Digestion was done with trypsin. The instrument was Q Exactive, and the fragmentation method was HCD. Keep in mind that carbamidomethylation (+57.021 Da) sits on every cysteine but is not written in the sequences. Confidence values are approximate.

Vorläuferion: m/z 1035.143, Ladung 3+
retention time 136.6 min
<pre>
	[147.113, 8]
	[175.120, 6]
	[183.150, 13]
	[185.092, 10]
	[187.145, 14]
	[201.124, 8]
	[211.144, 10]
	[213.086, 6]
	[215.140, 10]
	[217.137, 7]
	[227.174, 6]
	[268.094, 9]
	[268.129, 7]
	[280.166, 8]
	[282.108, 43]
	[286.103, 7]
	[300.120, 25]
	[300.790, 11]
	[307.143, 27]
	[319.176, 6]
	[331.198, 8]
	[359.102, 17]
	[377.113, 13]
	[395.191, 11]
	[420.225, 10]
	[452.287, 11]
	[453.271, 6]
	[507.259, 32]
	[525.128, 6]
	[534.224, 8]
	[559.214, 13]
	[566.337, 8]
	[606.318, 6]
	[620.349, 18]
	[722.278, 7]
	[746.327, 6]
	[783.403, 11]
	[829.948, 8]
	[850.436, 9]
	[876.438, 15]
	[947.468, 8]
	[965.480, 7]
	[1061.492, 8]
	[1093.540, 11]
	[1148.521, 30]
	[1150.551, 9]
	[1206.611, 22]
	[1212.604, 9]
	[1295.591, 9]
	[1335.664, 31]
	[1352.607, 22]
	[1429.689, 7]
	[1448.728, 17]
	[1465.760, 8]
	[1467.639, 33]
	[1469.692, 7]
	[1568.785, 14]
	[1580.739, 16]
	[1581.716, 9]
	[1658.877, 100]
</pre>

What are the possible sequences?
DTCLSYSPLLQNMIDGFSDYYLSLCK
Confidence in the match: 99%

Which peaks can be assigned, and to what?
1467.639 y12 | 507.259 y4 | 1148.521 y9 | 307.143 y2 | 1352.607 y11 | 620.349 y5 | 359.102 b3-18 | 1580.739 y13 | 377.113 b3 | 559.214 b5-18 | 783.403 y6 | 452.287 int PLLQ | 420.225 y3 | 1295.591 y10 | 1150.551 b10 | 147.113 y1 | 1061.492 y8 | 722.278 b6-18

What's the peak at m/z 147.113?
At m/z 147.113: y1, corresponding to the last residue (K), charge 1+.

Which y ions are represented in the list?
y1, y2, y3, y4, y5, y6, y8, y9, y10, y11, y12 and y13.

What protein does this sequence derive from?
UDP-glucuronosyltransferase 2B17 (Ugt2b17, P08542), residues 104 to 129 (shared; other genes: 2).